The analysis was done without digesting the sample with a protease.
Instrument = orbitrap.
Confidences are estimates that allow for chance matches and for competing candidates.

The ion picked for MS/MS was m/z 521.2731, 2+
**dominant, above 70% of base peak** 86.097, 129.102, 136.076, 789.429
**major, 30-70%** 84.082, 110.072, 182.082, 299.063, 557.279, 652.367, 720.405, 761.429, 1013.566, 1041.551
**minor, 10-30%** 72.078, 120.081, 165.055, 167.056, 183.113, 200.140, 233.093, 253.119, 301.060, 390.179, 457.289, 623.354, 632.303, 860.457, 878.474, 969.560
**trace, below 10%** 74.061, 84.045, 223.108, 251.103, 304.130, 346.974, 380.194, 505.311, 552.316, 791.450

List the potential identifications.
(pyro)-QVAKLEHAY
Conf.: confident, 99%

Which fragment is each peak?
- y1, 182.082
- y2, 253.119
- y3, 390.179
- y5, 632.303
- b6, 652.367
- b7, 789.429
- b8, 860.457
- b5-H2O, 505.311
- a1, 84.045
- a2, 183.113
- a7, 761.429
- internal AK, 200.140
- internal LEH, 380.194
- immonium K-NH3, 84.082
- immonium L/I, 86.097
- immonium H, 110.072
- immonium Y, 136.076

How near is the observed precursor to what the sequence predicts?
m/z (calc) = 521.2718; error = +2.4 ppm.

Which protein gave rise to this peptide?
Protein PAT1 homolog 1 (PATL1, Q86TB9), residues 465 to 473.

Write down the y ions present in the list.
y1, y2, y3 and y5.

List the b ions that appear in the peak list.
b6, b7 and b8.